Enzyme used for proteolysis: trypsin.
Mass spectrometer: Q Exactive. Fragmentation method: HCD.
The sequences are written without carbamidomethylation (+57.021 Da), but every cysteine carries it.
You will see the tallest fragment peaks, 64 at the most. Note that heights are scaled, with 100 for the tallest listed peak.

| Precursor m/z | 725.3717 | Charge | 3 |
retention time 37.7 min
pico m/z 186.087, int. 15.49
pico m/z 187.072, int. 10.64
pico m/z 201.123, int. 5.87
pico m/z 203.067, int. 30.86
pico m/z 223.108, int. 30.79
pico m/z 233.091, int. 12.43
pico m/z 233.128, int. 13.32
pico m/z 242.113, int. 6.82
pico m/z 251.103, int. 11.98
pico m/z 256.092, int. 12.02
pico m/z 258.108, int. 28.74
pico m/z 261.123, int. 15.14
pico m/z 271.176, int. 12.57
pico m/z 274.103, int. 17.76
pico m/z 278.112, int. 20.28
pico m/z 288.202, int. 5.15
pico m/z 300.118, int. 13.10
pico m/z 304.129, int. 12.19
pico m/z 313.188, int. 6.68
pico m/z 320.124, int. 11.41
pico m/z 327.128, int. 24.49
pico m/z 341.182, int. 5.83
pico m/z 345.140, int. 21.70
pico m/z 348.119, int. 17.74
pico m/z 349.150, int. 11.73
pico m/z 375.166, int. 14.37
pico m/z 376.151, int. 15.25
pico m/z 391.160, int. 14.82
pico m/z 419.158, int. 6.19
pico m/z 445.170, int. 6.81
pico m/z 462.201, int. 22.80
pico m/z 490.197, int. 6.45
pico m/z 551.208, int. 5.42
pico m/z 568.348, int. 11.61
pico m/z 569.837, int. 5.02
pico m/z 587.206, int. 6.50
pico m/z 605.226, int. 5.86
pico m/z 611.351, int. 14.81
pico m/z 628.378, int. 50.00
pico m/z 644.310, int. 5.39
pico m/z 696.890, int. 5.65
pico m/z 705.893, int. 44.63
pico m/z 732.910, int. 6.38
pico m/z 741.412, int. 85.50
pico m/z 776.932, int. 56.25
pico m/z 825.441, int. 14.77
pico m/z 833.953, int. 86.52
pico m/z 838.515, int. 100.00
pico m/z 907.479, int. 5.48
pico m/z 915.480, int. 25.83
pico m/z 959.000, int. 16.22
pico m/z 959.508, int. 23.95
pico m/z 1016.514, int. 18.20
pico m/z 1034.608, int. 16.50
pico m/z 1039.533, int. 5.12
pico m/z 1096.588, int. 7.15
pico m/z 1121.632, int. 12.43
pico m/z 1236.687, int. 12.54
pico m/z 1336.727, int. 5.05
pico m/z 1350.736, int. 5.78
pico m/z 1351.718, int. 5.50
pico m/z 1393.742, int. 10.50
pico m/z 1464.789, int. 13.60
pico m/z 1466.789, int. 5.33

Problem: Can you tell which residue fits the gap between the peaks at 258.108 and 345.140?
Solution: That is a gap of 87.032, so it matches serine (S) (residue mass 87.032).

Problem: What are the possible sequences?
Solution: AADSYNAAGTNSGRPLPGSVLR 99%

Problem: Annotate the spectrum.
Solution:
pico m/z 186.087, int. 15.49 [int. NA]
pico m/z 187.072, int. 10.64 [int. AD]
pico m/z 201.123, int. 5.87 [unknown]
pico m/z 203.067, int. 30.86 [int. DS]
pico m/z 223.108, int. 30.79 [int. SY-CO]
pico m/z 233.091, int. 12.43 [int. SY-H2O]
pico m/z 233.128, int. 13.32 [unknown]
pico m/z 242.113, int. 6.82 [int. PGS]
pico m/z 251.103, int. 11.98 [int. SY]
pico m/z 256.092, int. 12.02 [int. ADS-H2O]
pico m/z 258.108, int. 28.74 [b3]
pico m/z 261.123, int. 15.14 [unknown]
pico m/z 271.176, int. 12.57 [y2-NH3]
pico m/z 274.103, int. 17.76 [int. ADS]
pico m/z 278.112, int. 20.28 [int. YN]
pico m/z 288.202, int. 5.15 [y2]
pico m/z 300.118, int. 13.10 [unknown]
pico m/z 304.129, int. 12.19 [unknown]
pico m/z 313.188, int. 6.68 [unknown]
pico m/z 320.124, int. 11.41 [unknown]
pico m/z 327.128, int. 24.49 [b4-H2O]
pico m/z 341.182, int. 5.83 [int. PGSV]
pico m/z 345.140, int. 21.70 [b4]
pico m/z 348.119, int. 17.74 [unknown]
pico m/z 349.150, int. 11.73 [int. YNA]
pico m/z 375.166, int. 14.37 [unknown]
pico m/z 376.151, int. 15.25 [unknown]
pico m/z 391.160, int. 14.82 [unknown]
pico m/z 419.158, int. 6.19 [unknown]
pico m/z 445.170, int. 6.81 [unknown]
pico m/z 462.201, int. 22.80 [unknown]
pico m/z 490.197, int. 6.45 [b5-H2O]
pico m/z 551.208, int. 5.42 [unknown]
pico m/z 568.348, int. 11.61 [unknown]
pico m/z 569.837, int. 5.02 [y11^2+]
pico m/z 587.206, int. 6.50 [unknown]
pico m/z 605.226, int. 5.86 [unknown]
pico m/z 611.351, int. 14.81 [y6-NH3]
pico m/z 628.378, int. 50.00 [y6]
pico m/z 644.310, int. 5.39 [unknown]
pico m/z 696.890, int. 5.65 [y14-H2O^2+]
pico m/z 705.893, int. 44.63 [y14^2+]
pico m/z 732.910, int. 6.38 [unknown]
pico m/z 741.412, int. 85.50 [y15^2+]
pico m/z 776.932, int. 56.25 [y16^2+]
pico m/z 825.441, int. 14.77 [y17-NH3^2+]
pico m/z 833.953, int. 86.52 [y17^2+]
pico m/z 838.515, int. 100.00 [y8]
pico m/z 907.479, int. 5.48 [unknown]
pico m/z 915.480, int. 25.83 [y18^2+]
pico m/z 959.000, int. 16.22 [y19^2+]
pico m/z 959.508, int. 23.95 [y19^2+ isotope]
pico m/z 1016.514, int. 18.20 [y20^2+]
pico m/z 1034.608, int. 16.50 [y10-NH3]
pico m/z 1039.533, int. 5.12 [unknown]
pico m/z 1096.588, int. 7.15 [unknown]
pico m/z 1121.632, int. 12.43 [y11-NH3]
pico m/z 1236.687, int. 12.54 [unknown]
pico m/z 1336.727, int. 5.05 [y13-NH3]
pico m/z 1350.736, int. 5.78 [unknown]
pico m/z 1351.718, int. 5.50 [unknown]
pico m/z 1393.742, int. 10.50 [y14-NH3]
pico m/z 1464.789, int. 13.60 [y15-NH3]
pico m/z 1466.789, int. 5.33 [unknown]